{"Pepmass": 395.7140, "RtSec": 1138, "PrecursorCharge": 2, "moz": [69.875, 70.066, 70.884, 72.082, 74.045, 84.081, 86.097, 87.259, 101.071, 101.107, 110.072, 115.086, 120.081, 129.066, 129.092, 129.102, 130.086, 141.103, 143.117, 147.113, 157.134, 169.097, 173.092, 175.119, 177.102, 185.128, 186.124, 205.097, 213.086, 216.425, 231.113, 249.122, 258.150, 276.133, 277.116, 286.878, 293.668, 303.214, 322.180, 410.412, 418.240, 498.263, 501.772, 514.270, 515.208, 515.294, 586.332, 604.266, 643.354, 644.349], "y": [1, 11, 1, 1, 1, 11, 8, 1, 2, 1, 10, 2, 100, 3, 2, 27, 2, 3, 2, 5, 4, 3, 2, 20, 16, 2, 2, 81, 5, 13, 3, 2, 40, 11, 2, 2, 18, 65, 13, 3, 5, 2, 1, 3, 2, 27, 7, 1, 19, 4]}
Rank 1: FGAPDKR
Confidence in the match: confident
Matched intensity: 81% | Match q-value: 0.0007 | Protein: Protein PRRC2A (Prrc2a, Q7TSC1) | Observed mass: 789.413 Da | Order not fixed by the main ion series: none
Peak assignments:
- 120.081: immonium F
- 205.097: b2
- 303.214: y2
- 258.150: y4^2
- 515.294: y4
- 175.119: y1
- 643.354: y6
- 293.668: y5^2
- 177.102: a2
- 322.180: y6^2
- 84.081: immonium K-17
- 276.133: b3
- 70.066: immonium P
- 586.332: y5
- 213.086: int(PD)
- 418.240: y3
- 141.103: int(AP-28)
- 169.097: int(AP)
- 129.066: int(GA)
- 101.071: int(GA-28)
- 498.263: y4-17
- 101.107: immonium K

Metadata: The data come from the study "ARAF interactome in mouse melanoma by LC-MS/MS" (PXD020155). Taxonomy: Mus musculus. Sample conditions: strain: NRAS-mutated mouse melanoma cells; material: cultured melanoma cells; medium: HAM F-12 with 10% fetal bovine serum; extract: anti-ARAF immunoprecipitation, on-bead tryptic digest. Peptides were produced with trypsin as the protease. The measurements used Q Exactive HF-X as the mass spectrometer and HCD for fragmentation.